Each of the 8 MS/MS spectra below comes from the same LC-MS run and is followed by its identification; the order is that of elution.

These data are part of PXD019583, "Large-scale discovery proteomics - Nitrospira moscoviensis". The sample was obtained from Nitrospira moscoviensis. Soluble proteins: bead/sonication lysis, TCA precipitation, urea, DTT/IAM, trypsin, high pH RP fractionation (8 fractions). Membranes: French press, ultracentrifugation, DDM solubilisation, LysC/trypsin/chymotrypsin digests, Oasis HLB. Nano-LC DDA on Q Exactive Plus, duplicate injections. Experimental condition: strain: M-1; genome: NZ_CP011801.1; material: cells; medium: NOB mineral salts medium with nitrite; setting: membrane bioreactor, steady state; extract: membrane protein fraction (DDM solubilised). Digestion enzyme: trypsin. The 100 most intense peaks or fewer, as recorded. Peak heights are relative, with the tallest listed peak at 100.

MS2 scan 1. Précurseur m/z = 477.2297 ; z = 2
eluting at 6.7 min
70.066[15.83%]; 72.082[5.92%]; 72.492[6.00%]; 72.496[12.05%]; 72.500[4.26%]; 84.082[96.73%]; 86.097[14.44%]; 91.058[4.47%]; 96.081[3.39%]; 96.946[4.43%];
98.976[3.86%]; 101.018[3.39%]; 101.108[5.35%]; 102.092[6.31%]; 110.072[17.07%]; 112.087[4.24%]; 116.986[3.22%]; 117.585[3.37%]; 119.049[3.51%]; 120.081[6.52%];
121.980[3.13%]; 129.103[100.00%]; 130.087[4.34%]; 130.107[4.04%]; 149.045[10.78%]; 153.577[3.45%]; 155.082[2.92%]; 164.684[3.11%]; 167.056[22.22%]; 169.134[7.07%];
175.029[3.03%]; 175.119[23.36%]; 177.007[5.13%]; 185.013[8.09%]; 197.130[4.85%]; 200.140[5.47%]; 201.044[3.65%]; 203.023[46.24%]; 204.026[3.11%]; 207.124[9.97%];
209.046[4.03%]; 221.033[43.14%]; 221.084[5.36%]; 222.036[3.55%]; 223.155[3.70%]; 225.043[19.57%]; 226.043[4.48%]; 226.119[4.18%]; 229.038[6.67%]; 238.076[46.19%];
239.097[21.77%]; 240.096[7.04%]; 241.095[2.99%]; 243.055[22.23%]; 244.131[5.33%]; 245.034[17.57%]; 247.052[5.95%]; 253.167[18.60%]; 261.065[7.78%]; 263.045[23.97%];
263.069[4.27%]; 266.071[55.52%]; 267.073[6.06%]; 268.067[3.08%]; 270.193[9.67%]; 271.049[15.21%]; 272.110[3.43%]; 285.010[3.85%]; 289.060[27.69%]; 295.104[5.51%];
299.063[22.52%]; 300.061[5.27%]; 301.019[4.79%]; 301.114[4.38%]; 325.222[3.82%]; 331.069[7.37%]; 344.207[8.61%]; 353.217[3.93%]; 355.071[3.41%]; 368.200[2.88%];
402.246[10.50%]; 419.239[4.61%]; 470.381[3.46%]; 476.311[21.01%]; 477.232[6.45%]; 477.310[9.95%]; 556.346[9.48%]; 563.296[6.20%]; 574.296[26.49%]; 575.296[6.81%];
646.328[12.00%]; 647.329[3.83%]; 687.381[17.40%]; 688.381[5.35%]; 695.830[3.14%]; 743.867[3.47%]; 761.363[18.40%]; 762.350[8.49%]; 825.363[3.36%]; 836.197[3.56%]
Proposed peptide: KDM[Oxidation]GSPFR 90%
Precursor mass error: +1.3 ppm
Taxon: Nitrospira moscoviensis
Identified fragments: 70.066 = imm(P); 84.082 = imm(K-NH3); 101.108 = a1; 112.087 = imm(R-NH3); 120.081 = imm(F); 175.119 = y1; 226.119 = b2-H2O; 244.131 = b2; 419.239 = y3; 477.232 = p(2+); 563.296 = y5; 761.363 = y7-CH4SO; 825.363 = y7

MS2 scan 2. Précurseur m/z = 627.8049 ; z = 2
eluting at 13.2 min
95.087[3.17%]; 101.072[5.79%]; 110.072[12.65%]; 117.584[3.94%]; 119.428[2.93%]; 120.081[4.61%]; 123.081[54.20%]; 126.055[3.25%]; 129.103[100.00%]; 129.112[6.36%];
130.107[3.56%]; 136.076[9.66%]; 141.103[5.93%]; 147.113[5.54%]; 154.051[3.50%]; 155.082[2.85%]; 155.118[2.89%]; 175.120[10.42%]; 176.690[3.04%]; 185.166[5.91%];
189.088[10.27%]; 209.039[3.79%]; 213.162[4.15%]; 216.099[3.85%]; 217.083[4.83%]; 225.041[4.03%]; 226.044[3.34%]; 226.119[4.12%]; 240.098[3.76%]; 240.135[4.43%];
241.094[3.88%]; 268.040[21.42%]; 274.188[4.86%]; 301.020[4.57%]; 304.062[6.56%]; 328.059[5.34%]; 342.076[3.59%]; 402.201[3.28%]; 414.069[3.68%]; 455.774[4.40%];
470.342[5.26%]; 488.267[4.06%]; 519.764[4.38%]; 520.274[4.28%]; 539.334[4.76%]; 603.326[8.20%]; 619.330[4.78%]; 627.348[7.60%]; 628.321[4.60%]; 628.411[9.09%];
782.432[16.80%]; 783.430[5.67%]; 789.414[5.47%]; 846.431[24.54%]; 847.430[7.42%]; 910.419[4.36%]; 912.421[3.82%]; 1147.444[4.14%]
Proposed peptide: SEKGWM[Oxidation]VM[Oxidation]VR 90%
Precursor mass error: +4.4 ppm
Identified fragments: 175.120 = y1; 189.088 = a2; 217.083 = b2; 274.188 = y2; 402.201 = b4; 519.764 = y8(2+); 789.414 = y6-CH4SO; 846.431 = y7-CH4SO; 847.430 = y7-CH4SO iso1

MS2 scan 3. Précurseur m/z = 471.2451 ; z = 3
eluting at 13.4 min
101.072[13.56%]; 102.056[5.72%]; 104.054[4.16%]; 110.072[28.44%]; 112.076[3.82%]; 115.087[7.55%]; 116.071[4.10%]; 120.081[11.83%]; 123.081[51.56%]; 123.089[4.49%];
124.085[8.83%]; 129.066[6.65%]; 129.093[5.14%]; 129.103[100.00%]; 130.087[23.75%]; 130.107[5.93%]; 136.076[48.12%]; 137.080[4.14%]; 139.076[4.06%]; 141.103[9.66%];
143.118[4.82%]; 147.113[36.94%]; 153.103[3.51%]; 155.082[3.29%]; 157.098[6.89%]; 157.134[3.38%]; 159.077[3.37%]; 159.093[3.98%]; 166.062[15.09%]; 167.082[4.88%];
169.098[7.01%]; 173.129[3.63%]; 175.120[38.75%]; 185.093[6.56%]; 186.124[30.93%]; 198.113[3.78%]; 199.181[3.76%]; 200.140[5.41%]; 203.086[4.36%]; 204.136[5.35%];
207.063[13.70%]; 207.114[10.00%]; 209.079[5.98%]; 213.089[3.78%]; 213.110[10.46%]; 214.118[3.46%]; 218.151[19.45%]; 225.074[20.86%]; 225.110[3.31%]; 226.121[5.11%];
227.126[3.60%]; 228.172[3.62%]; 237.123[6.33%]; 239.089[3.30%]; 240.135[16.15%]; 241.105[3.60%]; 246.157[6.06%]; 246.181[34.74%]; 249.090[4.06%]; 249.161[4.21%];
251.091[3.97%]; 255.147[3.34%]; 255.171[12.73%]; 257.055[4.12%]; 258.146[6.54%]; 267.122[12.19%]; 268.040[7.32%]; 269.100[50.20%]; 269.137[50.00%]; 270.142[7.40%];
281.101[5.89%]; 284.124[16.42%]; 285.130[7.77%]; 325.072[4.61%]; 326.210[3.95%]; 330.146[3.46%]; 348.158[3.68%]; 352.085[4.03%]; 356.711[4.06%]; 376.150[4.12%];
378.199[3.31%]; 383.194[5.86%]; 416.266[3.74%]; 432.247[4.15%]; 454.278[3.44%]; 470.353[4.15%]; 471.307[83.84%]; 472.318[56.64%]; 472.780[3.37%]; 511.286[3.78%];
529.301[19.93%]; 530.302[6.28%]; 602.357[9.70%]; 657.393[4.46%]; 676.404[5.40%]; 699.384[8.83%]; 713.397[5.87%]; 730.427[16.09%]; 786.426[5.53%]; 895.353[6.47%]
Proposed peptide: M[Oxidation]TTYLEKPADVK 99%
Precursor mass error: +5.0 ppm
Taxon: Nitrospira moscoviensis
Identified fragments: 102.056 = imm(E); 104.054 = imm(M); 129.103 = y1-H2O; 130.087 = y1-NH3; 130.107 = y1-H2O iso1; 136.076 = imm(Y); 137.080 = imm(Y) iso1; 147.113 = y1; 185.093 = b2-CH4SO; 228.172 = y2-H2O; 246.181 = y2; 249.090 = b2; 432.247 = y4; 511.286 = y5-H2O; 529.301 = y5; 530.302 = y5 iso1; 657.393 = y6

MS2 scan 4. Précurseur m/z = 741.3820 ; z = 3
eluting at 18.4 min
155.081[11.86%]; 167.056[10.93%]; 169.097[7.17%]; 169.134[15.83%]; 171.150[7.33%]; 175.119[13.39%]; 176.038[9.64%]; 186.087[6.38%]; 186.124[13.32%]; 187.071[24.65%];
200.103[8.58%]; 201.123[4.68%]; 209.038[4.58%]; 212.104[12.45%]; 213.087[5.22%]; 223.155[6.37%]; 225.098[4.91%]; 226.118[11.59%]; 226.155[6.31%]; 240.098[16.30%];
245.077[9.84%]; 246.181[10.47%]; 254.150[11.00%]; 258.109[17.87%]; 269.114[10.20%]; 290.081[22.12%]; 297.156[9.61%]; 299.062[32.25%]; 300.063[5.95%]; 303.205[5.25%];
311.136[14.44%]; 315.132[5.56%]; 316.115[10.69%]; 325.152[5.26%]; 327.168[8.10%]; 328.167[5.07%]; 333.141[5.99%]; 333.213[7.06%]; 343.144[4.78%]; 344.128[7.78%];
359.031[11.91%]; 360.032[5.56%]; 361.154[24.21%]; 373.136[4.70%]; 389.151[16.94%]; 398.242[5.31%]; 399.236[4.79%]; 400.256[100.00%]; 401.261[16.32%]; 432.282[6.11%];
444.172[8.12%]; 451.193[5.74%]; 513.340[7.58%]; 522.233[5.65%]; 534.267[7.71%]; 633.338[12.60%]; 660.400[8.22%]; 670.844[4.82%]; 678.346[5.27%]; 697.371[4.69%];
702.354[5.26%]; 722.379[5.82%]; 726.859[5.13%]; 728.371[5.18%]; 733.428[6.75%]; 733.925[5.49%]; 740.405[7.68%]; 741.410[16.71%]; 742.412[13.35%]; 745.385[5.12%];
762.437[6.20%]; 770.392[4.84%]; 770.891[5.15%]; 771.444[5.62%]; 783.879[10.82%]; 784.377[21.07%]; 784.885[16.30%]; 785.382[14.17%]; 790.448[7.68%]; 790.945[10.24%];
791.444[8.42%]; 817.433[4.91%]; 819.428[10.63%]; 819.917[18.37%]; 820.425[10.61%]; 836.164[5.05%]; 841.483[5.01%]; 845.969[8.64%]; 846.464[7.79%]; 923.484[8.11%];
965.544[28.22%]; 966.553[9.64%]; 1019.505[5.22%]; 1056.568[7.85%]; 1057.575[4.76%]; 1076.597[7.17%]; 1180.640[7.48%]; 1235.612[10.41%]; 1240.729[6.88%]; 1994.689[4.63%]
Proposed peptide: ADEQAQGGPQAQGKETLIPGVK 90%
Precursor mass error: -4.4 ppm
Taxon: Nitrospira moscoviensis
Identified fragments: 187.071 = b2; 212.104 = int(GGP); 246.181 = y2; 254.150 = int(PGV); 297.156 = int(PQA); 303.205 = y3; 316.115 = b3; 373.136 = int(DEQ); 400.256 = y4; 401.261 = y4 iso1; 444.172 = b4; 513.340 = y5; 733.428 = y14(2+); 733.925 = y14(2+) iso1; 790.448 = y16(2+); 790.945 = y16(2+) iso1; 791.444 = y16(2+) iso2; 845.969 = y17-NH3(2+); 846.464 = y17-NH3(2+) iso1; 1240.729 = y12

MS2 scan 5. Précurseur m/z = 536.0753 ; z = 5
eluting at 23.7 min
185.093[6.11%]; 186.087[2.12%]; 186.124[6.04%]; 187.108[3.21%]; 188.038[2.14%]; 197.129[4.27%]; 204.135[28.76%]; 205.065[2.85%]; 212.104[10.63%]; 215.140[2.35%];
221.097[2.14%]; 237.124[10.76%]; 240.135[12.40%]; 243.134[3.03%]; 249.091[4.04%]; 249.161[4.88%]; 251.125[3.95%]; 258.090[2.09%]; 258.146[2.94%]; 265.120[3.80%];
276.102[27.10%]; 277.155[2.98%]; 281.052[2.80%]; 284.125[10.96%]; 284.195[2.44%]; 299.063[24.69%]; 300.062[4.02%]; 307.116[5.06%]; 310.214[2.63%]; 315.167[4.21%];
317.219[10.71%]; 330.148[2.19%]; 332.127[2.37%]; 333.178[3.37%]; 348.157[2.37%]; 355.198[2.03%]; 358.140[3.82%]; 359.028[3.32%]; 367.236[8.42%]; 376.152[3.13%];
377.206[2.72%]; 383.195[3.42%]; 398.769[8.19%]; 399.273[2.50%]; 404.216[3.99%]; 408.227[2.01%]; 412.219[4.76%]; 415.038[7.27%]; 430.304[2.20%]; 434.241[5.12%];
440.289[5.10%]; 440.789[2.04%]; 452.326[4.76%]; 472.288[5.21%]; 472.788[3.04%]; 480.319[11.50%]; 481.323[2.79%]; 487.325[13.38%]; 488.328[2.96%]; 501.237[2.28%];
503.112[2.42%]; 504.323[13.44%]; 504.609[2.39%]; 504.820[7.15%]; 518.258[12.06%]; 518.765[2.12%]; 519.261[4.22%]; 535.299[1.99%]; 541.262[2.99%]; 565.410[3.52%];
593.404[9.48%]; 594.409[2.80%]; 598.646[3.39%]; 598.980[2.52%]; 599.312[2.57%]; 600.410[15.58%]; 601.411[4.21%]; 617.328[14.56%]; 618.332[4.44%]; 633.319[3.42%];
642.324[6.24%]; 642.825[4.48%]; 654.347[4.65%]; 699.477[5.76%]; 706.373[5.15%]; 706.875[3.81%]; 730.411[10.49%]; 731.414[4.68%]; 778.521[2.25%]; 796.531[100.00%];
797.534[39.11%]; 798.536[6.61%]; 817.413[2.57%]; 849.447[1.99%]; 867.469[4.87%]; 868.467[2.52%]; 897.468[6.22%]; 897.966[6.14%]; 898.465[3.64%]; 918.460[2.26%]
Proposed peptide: M[Oxidation]TTYLEKPADVKETWHLVNAEGK 99%
Precursor mass error: +5.1 ppm
Taxon: Nitrospira moscoviensis
Identified fragments: 185.093 = b2-CH4SO; 186.124 = y2-H2O; 187.108 = y2-NH3; 204.135 = y2; 221.097 = a2; 249.091 = b2; 284.125 = int(PAD); 315.167 = y3-H2O; 332.127 = b3-H2O; 333.178 = y3; 355.198 = int(EKP); 383.195 = int(PADV); 404.216 = y4; 412.219 = int(KPAD); 434.241 = y8(2+); 501.237 = y5-NH3; 518.258 = y5; 519.261 = y5 iso1; 598.646 = y16(3+); 598.980 = y16(3+) iso1; 599.312 = y16(3+) iso2; 617.328 = y6; 618.332 = y6 iso1; 642.324 = y11(2+); 642.825 = y11(2+) iso1; 706.373 = y12(2+); 706.875 = y12(2+) iso1; 730.411 = y7; 731.414 = y7 iso1; 867.469 = y8; 868.467 = y8 iso1; 897.468 = y16(2+); 897.966 = y16(2+) iso1; 898.465 = y16(2+) iso2
Probably co-isolated: AGM[Oxidation]PVLGILGK/2 at m/z 536.32, with 276.102 = b3; 317.219 = y3; 430.304 = y4; 487.325 = y5; 600.410 = y6; 699.477 = y7; 796.531 = y8

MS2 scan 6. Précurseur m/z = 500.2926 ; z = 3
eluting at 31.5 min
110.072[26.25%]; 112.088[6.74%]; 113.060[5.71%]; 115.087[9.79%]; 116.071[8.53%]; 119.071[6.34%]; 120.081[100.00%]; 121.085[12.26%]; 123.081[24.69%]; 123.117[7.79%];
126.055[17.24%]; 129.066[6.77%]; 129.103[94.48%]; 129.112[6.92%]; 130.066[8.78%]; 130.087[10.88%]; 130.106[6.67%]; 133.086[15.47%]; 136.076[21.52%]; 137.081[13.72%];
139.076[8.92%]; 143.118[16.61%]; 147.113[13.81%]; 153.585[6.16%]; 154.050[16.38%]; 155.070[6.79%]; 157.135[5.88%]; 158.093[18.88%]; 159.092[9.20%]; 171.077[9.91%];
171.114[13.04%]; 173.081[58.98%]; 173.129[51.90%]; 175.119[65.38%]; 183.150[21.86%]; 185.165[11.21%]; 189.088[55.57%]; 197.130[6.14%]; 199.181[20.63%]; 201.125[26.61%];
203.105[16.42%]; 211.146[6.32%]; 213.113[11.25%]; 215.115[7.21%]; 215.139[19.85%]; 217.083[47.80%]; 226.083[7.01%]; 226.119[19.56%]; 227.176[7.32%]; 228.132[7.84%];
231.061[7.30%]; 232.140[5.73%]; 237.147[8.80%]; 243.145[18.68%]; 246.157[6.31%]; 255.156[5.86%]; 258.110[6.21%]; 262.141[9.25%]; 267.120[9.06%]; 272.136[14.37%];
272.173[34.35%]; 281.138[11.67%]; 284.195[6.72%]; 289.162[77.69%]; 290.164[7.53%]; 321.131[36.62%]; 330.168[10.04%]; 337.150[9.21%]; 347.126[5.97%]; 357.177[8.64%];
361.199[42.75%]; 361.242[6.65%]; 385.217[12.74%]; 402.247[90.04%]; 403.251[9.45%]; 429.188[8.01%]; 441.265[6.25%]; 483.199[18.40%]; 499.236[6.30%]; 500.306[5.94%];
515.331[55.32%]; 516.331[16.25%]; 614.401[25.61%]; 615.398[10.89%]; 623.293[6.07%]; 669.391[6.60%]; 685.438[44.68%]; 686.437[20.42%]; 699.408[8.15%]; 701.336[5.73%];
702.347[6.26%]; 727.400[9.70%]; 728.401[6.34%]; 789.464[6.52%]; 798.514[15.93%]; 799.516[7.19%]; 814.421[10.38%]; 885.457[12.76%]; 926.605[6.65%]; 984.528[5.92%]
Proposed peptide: SELENKIAVLLGGR 99%
Precursor mass error: +3.0 ppm
Taxon: Nitrospira moscoviensis
Identified fragments: 112.088 = imm(R-NH3); 129.112 = imm(R); 158.093 = y1-NH3; 175.119 = y1; 189.088 = a2; 215.115 = y2-NH3; 217.083 = b2; 228.132 = int(LGG); 232.140 = y2; 272.136 = y3-NH3; 284.195 = int(IAV); 289.162 = y3; 290.164 = y3 iso1; 330.168 = b3; 357.177 = int(LEN); 385.217 = y4-NH3; 402.247 = y4; 403.251 = y4 iso1; 515.331 = y5; 516.331 = y5 iso1; 614.401 = y6; 685.438 = y7; 686.437 = y7 iso1; 701.336 = b6; 798.514 = y8; 799.516 = y8 iso1; 814.421 = b7; 885.457 = b8; 926.605 = y9; 984.528 = b9

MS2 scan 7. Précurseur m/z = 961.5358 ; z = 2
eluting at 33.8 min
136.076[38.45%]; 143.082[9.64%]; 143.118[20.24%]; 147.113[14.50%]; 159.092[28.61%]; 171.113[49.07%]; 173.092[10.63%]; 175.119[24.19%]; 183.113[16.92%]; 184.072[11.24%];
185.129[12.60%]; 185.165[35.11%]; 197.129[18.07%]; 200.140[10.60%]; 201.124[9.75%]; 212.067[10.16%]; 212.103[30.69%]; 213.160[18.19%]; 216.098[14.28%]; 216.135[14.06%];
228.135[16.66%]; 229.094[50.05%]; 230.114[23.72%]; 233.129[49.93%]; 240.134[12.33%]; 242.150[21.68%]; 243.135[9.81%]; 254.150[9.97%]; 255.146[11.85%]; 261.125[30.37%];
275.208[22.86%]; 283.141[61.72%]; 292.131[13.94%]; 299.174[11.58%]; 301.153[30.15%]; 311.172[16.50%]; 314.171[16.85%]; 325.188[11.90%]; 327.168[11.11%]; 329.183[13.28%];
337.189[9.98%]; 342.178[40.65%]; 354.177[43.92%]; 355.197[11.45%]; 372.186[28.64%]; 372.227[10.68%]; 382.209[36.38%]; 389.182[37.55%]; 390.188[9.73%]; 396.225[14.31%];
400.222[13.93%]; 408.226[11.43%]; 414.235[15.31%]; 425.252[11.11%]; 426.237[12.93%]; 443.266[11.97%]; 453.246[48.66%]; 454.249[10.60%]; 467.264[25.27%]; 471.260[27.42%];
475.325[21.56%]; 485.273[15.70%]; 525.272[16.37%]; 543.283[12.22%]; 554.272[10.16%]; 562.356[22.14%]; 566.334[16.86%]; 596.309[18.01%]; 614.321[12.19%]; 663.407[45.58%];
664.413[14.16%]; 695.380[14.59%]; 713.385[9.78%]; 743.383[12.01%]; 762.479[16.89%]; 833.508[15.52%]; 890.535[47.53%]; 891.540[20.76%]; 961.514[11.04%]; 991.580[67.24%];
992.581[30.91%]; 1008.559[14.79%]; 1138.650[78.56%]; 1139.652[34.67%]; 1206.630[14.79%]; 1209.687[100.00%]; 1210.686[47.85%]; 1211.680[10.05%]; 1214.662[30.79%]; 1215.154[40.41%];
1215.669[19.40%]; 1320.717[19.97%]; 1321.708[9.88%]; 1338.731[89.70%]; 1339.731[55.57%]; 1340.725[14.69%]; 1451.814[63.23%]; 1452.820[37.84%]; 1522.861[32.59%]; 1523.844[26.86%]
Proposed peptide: VAAGTALEAFTGAVTSSLKK 99%
Precursor mass error: +2.6 ppm
Taxon: Nitrospira moscoviensis
Identified fragments: 143.082 = int(AA); 143.118 = a2; 147.113 = y1; 171.113 = b2; 173.092 = int(TA); 183.113 = int(VT-H2O); 185.129 = int(AL); 201.124 = int(VT); 212.103 = int(AGT-H2O); 228.135 = int(GAV); 230.114 = int(AGT); 242.150 = b3; 243.135 = int(LE); 275.208 = y2; 299.174 = b4; 301.153 = int(AAGT); 314.171 = int(ALE); 329.183 = int(TGAV); 372.227 = a5; 382.209 = b5-H2O; 400.222 = b5; 443.266 = a6; 453.246 = b6-H2O; 454.249 = b6-H2O iso1; 471.260 = b6; 475.325 = y4; 562.356 = y5; 566.334 = b7-H2O; 663.407 = y6; 664.413 = y6 iso1; 695.380 = b8-H2O; 713.385 = b8; 762.479 = y7; 833.508 = y8; 890.535 = y9; 891.540 = y9 iso1; 991.580 = y10; 992.581 = y10 iso1; 1138.650 = y11; 1139.652 = y11 iso1; 1209.687 = y12; 1210.686 = y12 iso1; 1211.680 = y12 iso2; 1320.717 = y13-H2O; 1338.731 = y13; 1339.731 = y13 iso1; 1340.725 = y13 iso2; 1451.814 = y14; 1452.820 = y14 iso1; 1522.861 = y15

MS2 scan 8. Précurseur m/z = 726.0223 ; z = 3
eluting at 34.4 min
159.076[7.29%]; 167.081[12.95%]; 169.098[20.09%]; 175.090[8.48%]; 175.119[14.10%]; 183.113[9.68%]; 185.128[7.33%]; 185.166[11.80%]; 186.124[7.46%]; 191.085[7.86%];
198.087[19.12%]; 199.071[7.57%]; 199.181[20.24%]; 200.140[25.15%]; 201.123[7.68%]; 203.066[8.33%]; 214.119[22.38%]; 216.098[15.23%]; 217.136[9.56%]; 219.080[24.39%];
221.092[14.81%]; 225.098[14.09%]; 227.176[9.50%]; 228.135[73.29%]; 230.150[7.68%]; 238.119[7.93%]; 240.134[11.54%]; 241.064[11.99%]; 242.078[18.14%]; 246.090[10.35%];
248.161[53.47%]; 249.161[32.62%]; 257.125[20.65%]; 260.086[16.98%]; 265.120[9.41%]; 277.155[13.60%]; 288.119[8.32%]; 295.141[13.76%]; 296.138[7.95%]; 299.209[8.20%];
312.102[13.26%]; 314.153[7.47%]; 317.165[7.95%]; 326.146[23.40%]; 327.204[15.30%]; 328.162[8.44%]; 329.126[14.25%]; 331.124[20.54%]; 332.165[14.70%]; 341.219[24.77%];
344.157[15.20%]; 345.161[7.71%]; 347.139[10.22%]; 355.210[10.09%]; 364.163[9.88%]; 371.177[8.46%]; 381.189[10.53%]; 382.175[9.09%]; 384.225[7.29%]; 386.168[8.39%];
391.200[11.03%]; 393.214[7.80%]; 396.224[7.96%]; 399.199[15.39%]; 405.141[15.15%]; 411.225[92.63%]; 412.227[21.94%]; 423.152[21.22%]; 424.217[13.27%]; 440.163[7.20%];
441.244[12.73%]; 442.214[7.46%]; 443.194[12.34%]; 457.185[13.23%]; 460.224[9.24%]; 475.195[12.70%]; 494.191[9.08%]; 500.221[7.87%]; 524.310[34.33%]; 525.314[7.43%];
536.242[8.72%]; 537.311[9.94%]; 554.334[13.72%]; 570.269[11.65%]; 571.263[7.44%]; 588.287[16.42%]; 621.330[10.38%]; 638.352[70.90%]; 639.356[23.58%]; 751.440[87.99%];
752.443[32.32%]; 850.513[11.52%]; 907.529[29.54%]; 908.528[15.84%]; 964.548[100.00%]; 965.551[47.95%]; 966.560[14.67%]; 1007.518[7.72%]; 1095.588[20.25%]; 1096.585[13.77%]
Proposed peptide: GAQSMLYGSDAMGGVINIYTK 99%
Precursor mass error: +5.1 ppm
Taxon: Nitrospira moscoviensis
Identified fragments: 214.119 = int(GGV); 230.150 = y2-H2O; 242.078 = int(GSD-H2O); 246.090 = int(MGG); 248.161 = y2; 257.125 = b3; 260.086 = int(GSD); 314.153 = int(SML-H2O); 326.146 = b4-H2O; 327.204 = int(VIN); 329.126 = int(QSM-H2O); 331.124 = int(GSDA); 332.165 = int(SML); 341.219 = int(INI); 344.157 = b4; 345.161 = int(MGGV); 347.139 = int(QSM); 384.225 = int(GVIN); 391.200 = int(NIY); 393.214 = y3-H2O; 411.225 = y3; 412.227 = y3 iso1; 423.152 = int(YGSD); 457.185 = b5-H2O; 460.224 = int(QSML); 475.195 = b5; 524.310 = y4; 525.314 = y4 iso1; 570.269 = b6-H2O; 588.287 = b6; 621.330 = y5-NH3; 638.352 = y5; 639.356 = y5 iso1; 751.440 = y6; 752.443 = y6 iso1; 850.513 = y7; 907.529 = y8; 908.528 = y8 iso1; 964.548 = y9; 965.551 = y9 iso1; 966.560 = y9 iso2; 1095.588 = y10; 1096.585 = y10 iso1